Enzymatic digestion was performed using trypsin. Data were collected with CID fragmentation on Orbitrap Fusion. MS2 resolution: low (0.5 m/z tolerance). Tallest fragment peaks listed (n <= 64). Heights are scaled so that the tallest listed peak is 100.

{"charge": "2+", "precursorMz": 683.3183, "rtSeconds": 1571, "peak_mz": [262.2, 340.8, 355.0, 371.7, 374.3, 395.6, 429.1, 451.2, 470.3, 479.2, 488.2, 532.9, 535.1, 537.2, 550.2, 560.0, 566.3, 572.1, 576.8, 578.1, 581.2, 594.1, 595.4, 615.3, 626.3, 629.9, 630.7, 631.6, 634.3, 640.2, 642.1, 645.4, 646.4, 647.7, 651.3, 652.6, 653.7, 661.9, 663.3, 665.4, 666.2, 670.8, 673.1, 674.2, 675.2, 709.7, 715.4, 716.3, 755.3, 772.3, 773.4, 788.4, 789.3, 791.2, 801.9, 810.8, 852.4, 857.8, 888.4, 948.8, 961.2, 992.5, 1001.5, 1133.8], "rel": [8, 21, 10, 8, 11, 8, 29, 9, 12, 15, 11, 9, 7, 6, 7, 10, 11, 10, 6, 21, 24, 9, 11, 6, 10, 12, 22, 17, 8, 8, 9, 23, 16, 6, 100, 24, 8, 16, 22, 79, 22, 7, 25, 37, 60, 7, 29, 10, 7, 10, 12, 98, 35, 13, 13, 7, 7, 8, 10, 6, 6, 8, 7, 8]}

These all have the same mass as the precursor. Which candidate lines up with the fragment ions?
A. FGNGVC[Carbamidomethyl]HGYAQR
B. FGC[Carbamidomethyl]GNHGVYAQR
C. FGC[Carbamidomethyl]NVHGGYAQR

C: FGC[Carbamidomethyl]NVHGGYAQR. Matched b and y ions per candidate: 6 for A, 6 for B and 12 for C.

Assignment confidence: high
Ion assignments: 374.3 (y3), 451.2 (a4), 479.2 (b4), 537.2 (y4), 550.2 (a5), 634.3 (y6-NH3), 651.3 (y6), 674.2 (parent-H2O 2+), 675.2 (parent-NH3 2+), 715.4 (b6), 716.3 (b6 iso1), 755.3 (b7-NH3), 772.3 (b7), 788.4 (y7), 789.3 (y7 iso1), 992.5 (b9), 1001.5 (y9)